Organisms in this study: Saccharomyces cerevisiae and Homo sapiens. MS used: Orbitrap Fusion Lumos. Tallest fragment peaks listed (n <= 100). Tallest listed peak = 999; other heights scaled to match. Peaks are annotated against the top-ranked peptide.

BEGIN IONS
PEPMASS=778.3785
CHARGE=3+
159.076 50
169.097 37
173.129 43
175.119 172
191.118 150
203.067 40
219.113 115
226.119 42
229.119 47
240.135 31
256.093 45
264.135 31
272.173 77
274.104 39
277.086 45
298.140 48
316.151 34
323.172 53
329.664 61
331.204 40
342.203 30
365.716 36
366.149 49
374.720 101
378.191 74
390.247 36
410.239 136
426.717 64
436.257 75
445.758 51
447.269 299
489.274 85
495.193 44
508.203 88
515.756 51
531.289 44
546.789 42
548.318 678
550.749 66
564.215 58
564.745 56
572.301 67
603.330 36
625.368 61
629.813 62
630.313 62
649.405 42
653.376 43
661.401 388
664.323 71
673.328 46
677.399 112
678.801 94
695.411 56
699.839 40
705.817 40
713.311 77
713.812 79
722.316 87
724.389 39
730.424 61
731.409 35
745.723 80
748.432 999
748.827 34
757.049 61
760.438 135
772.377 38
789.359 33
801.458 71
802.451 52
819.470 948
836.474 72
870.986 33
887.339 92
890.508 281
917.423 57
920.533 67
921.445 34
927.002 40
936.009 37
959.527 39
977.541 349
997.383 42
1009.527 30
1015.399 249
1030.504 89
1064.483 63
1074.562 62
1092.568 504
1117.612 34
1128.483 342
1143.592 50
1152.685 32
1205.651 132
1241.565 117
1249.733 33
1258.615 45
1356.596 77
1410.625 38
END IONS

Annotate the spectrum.
- y1 +R, 175.119
- y3 +SK, 390.247
- y4 +G, 447.269
- y5 +T, 548.318
- y6 +L, 661.401
- y6(2+), 331.204
- y7 +S, 748.432
- y7(2+), 374.720
- y8 +A, 819.470
- y8(2+), 410.239
- y9 +A, 890.508
- y9(2+), 445.758
- y10 +S, 977.541
- y10(2+), 489.274
- y11 +D, 1092.568
- y11(2+), 546.789
- y12 +L, 1205.651
- y12(2+), 603.330
- y16(2+), 836.474
- b2 +AF, 219.113
- b3 +M[Oxidation], 366.149
- b4 +E, 495.193
- b7 +S[Phospho]PK, 887.339
- b8 +Q, 1015.399
- b8(2+), 508.203
- b9 +I, 1128.483
- b9(2+), 564.745
- b10 +L, 1241.565
- b11 +D, 1356.596
- b11(2+), 678.801
- b12(2+) +S, 722.316
- y5-17, 531.289
- y7-18, 730.424
- y7-17, 731.409
- y7-18(2+), 365.716
- y8-18, 801.458
- y8-17, 802.451
- y10-18, 959.527
- y11-18, 1074.562
- y17-98(2+), 870.986
- b5-98, 564.215
- b7-98, 789.359
- b8-98, 917.423
- b8-18, 997.383
- b9-98, 1030.504
- b9-64, 1064.483
- b9-98(2+), 515.756
- b10-98, 1143.592
- b10-98(2+), 572.301
- b11-98, 1258.615
- b11-98(2+), 629.813
- b12-98(2+), 673.328
- b12-18(2+), 713.311
- b13-18(2+), 748.827
- a2, 191.118
- precursor-98(3+), 745.723
- precursor-64(3+), 757.049
- precursor-18(3+), 772.377
- int(SA), 159.076
- int(DS), 203.067
- int(LD), 229.119
- int(DSA-18), 256.093
- int(DSA), 274.104
- int(M[Oxidation]E), 277.086
- int(LDS-18), 298.140
- int(LDS), 316.151
- int(ILD), 342.203
- int(PKQILD), 695.411
- b11-98(2+)+i, 630.313
- b12-18(2+)+i, 713.812

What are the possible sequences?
{"AFM[Oxidation]ES[Phospho]PKQILDSAASLTGSKR": "99%"}

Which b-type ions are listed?
b2, b3, b4, b7, b8, b9, b10, b11 and b12.